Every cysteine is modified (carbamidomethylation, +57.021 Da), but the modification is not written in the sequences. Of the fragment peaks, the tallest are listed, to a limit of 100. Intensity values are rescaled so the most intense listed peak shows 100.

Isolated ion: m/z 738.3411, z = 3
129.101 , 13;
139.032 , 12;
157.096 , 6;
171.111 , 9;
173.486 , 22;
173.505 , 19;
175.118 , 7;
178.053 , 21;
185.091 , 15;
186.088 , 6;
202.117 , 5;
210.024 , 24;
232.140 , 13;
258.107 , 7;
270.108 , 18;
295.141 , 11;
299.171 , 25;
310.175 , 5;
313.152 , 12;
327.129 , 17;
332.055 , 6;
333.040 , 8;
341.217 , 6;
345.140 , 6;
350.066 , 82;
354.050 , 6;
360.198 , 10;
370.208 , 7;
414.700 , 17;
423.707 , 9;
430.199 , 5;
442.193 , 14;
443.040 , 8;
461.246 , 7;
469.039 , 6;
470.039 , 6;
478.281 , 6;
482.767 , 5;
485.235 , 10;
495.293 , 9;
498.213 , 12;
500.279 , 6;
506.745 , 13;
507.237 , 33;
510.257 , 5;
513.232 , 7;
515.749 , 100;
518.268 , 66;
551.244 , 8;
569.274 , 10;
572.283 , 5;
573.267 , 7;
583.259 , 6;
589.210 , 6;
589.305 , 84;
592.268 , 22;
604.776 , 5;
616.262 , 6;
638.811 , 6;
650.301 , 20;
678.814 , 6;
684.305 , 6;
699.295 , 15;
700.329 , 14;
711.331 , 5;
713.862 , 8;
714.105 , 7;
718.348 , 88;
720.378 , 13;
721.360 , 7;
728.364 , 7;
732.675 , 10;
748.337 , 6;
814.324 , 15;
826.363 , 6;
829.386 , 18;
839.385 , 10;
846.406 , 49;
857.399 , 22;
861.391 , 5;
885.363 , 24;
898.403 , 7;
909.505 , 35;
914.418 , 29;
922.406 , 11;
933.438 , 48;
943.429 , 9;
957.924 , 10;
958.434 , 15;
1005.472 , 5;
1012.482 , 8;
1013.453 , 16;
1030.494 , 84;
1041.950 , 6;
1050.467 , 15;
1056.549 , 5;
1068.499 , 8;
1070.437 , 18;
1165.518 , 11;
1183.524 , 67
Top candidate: LGQADKDEGPGDPSQEAGTQGR [very high]
Precursor error: +1.0 ppm; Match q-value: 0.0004; Protein: Opioid growth factor receptor (Ogfr, Q99PG2); Location: 297-318; Taxon: Mus musculus; Observed mass: 2212.001 Da
Peak annotations: int PS-CO = 157.096 | b2 = 171.111 | y1 = 175.118 | int PS = 185.091 | int GQ = 186.088 | y2 = 232.140 | int QE = 258.107 | int PGD = 270.108 | int PSQ-H2O = 295.141 | b3 = 299.171 | int PSQ = 313.152 | int GPGD = 327.129 | int SQE = 345.140 | y3 = 360.198 | b4 = 370.208 | y8-H2O++ = 414.700 | y8++ = 423.707 | int PSQE = 442.193 | y4 = 461.246 | b5 = 485.235 | y10-H2O++ = 506.745 | y10-NH3++ = 507.237 | int PSQEA = 513.232 | y10++ = 515.749 | y5 = 518.268 | y6-NH3 = 572.283 | y11++ = 573.267 | b12-H2O++ = 583.259 | y6 = 589.305 | b12++ = 592.268 | y13++ = 650.301 | y14++ = 678.814 | b14++ = 684.305 | b7-NH3 = 711.331 | y7 = 718.348 | b7 = 728.364 | b15++ = 748.337 | y8-NH3 = 829.386 | b8-H2O = 839.385 | y8 = 846.406 | b8 = 857.399 | b9 = 914.418 | y18++ = 922.406 | y9 = 933.438 | y19++ = 957.924 | y19++ 13C = 958.434 | y10-H2O = 1012.482 | y10 = 1030.494 | y21-NH3++ = 1041.950 | y21++ = 1050.467 | b11 = 1068.499 | b12-H2O = 1165.518 | b12 = 1183.524

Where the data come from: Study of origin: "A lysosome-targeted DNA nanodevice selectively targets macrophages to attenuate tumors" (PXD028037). The specimen is from Mus musculus. The study asks why tumor-associated macrophages cross-present antigens poorly, linking this to hyperactive lysosomal cysteine protease activity, and tests a lysosome-targeted DNA nanodevice (E64-DNA) that inhibits these proteases in mouse tumor models. Proteomics compared whole-cell lysates of M1 and M2 bone marrow-derived macrophages and sorted M1-like and M2-like tumor-associated macrophages. Protein digestion was performed with trypsin. Precursors were fragmented using HCD; instrument: Orbitrap Fusion Lumos.